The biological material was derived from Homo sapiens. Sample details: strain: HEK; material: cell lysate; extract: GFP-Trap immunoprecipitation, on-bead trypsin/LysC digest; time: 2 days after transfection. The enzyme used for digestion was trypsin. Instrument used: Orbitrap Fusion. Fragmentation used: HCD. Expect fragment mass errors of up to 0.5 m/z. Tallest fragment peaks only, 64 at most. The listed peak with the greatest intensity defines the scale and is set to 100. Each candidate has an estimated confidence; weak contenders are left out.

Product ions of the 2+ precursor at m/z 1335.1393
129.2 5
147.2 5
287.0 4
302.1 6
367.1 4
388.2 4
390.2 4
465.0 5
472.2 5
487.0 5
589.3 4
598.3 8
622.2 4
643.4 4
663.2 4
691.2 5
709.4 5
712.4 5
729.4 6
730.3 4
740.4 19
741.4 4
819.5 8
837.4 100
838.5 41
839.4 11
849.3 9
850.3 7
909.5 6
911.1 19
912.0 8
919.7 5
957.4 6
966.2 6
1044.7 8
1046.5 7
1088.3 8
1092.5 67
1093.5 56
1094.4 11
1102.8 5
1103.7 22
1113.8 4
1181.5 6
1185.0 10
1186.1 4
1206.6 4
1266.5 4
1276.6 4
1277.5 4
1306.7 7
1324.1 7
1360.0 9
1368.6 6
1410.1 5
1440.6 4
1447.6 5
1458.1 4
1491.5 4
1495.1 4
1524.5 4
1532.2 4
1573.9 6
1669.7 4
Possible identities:
1. WDYPEGTPN(+0.98)GGSTTLPSAPPPASAGLK - likely
Observed mass: 2668.264 Da
Annotation: 129.2 = y1-H2O, 147.2 = y1, 302.1 = b2, 388.2 = y4, 465.0 = b3, 643.4 = y7, 663.2 = a5, 691.2 = b5, 740.4 = y8, 741.4 = y8 iso1, 819.5 = y9-H2O, 837.4 = y9, 838.5 = y9 iso1, 849.3 = b7, 911.1 = y20++, 1092.5 = y12, 1093.5 = y12 iso1, 1185.0 = y25++, 1306.7 = y14, 1447.6 = b14-NH3